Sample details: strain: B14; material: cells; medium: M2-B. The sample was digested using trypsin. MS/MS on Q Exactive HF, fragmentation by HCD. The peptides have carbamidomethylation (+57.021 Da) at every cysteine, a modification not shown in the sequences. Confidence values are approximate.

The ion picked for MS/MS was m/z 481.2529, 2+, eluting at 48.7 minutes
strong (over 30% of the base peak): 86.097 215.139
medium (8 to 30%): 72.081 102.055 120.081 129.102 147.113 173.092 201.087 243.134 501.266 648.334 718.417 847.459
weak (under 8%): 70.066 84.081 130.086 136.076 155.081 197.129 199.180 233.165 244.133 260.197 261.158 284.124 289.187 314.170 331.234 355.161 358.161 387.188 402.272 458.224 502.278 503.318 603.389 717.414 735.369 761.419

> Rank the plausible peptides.
AEIFPDAAK [99%]

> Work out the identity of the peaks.
imm L/I 86.097, y5 501.266, a2 173.092, b2 201.087, y6 648.334, imm E 102.055, imm F 120.081, y1 147.113, y1-H2O 129.102, y7 761.419, y3 289.187, internal IF-CO 233.165, internal PDA 284.124, internal PDAA 355.161, imm P 70.066, imm K-NH3 84.081, y1-NH3 130.086, b3 314.170, y4-NH3 387.188, internal IF 261.158
Likely also present: LEDVTAAIK (2+), giving b2 243.134, y2 260.197, y3 331.234, b3 358.161, y4 402.272, y5 503.318, y7 717.414